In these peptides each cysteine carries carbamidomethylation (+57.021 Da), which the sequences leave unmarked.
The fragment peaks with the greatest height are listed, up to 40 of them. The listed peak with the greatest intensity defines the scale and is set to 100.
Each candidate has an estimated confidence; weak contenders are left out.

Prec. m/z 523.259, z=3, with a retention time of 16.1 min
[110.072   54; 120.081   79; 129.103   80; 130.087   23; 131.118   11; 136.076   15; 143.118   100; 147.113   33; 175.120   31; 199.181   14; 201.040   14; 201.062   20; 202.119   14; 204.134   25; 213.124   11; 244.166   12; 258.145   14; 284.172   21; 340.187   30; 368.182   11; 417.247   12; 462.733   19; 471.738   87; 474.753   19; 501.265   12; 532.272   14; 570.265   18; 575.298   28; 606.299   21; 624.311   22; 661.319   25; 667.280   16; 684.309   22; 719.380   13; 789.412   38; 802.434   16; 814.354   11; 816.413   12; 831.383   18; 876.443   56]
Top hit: IQHSGTIFNNGDHK
Posterior probability: 90%
Modifications: none
Elemental formula: C67H102N22O22
Backbone bonds with an ion: 6 of 13
Precursor neutral mass: 1566.755 Da
Residues whose order the peaks leave open: I1-T6, N10-D12
Assignments: y1 at 147.11, y2 at 284.17, y5 at 570.27, y6 at 684.31, y7 at 831.38, b6 at 624.31, y1-H2O at 129.10, y1-NH3 at 130.09, y6-NH3 at 667.28, y7-NH3 at 814.35, b6-H2O at 606.30, b7-H2O at 719.38, imm H at 110.07, imm F at 120.08

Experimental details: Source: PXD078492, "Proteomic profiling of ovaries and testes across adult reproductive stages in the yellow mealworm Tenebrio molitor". Sample species: Tenebrio molitor. Recorded for this sample: material: ovary; time: 1 days post-eclosion. The protein sample was treated with trypsin for digestion. Note that the data were acquired on Q Exactive HF with HCD fragmentation.